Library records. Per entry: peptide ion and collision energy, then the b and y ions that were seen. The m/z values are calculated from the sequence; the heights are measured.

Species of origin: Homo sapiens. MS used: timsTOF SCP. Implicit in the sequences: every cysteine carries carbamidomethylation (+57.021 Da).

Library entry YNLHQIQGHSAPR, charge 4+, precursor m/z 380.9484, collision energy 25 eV
	Mz:272.172; int:198; id:y2+
	Mz:284.154; int:527; id:y5++
	Mz:343.209; int:347; id:y3+
	Mz:430.241; int:999; id:y4+
	Mz:433.236; int:364; id:y8++
	Mz:449.233; int:305; id:b7++
	Mz:497.265; int:309; id:y9++
	Mz:565.794; int:465; id:y10++
	Mz:567.300; int:465; id:y5+
	Mz:624.321; int:264; id:y6+
	Mz:656.315; int:146; id:b5+
	Mz:752.380; int:212; id:y7+
	Mz:865.464; int:274; id:y8+
	Mz:993.522; int:222; id:y9+

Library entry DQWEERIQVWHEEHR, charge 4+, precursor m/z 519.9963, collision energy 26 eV
	Mz:244.093; int:618; id:b2+
	Mz:312.178; int:951; id:y2+
	Mz:354.165; int:690; id:y5++
	Mz:430.172; int:660; id:b3+
	Mz:441.220; int:381; id:y3+
	Mz:447.204; int:848; id:y6++
	Mz:496.738; int:999; id:y7++
	Mz:570.263; int:484; id:y4+
	Mz:707.322; int:854; id:y5+
	Mz:759.882; int:769; id:y11++

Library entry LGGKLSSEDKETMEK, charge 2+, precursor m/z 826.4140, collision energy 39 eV
	Mz:356.229; int:999; id:b4+
	Mz:469.313; int:144; id:b5+
	Mz:508.244; int:855; id:y4+
	Mz:556.345; int:386; id:b6+
	Mz:880.408; int:681; id:y7+
	Mz:1183.515; int:757; id:y10+